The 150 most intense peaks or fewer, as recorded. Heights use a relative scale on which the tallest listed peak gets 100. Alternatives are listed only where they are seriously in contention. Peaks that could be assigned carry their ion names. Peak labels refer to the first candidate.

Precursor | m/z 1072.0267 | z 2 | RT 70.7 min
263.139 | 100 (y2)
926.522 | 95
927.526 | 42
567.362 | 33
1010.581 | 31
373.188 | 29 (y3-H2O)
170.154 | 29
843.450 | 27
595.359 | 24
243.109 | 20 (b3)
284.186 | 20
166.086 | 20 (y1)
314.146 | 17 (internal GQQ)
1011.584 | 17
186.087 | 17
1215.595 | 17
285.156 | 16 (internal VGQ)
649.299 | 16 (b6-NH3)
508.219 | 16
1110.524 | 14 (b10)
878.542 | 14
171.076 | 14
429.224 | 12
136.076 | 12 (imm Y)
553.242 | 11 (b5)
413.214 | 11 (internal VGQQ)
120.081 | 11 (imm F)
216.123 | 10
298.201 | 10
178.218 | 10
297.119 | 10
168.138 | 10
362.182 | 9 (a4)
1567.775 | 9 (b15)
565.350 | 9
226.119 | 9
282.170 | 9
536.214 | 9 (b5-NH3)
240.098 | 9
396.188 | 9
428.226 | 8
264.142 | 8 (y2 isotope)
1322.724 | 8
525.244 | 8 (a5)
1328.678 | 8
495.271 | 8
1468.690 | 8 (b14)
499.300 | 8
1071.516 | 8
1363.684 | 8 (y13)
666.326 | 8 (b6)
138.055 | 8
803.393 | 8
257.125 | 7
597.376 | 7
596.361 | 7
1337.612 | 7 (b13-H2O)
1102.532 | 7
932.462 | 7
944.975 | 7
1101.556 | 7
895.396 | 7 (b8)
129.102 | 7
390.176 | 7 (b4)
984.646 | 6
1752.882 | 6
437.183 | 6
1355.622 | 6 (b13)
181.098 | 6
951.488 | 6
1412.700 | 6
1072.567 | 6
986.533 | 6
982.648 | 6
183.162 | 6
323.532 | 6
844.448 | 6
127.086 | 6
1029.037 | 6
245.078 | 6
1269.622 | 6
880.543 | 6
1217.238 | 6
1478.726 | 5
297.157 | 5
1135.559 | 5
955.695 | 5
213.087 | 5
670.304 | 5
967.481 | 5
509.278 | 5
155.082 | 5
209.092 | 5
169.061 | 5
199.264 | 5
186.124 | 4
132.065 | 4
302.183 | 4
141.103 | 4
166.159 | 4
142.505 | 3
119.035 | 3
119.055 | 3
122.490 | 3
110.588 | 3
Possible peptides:
- AGNFYINDKSTGSIVGQQPF 0.98
PTMs: none | Precursor mass error: +0.3 ppm | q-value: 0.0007 | From protein: Delta-1-pyrroline-5-carboxylate dehydrogenase, mitochondrial (ALDH4A1, P30038) | Taxon: Homo sapiens | Neutral mass: 2142.039 Da | Residues whose order the peaks leave open: A1-N3, K9-S10, T11-S13, G16-Q18

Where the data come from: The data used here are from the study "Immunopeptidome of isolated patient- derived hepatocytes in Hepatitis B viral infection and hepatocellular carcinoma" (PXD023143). The sample under study is from Homo sapiens. Sample conditions: extract: HLA-I bound peptides (immunoprecipitation). The peptides went into the measurement without being digested by a protease. Instrument: Orbitrap Fusion Lumos; fragmentation: HCD.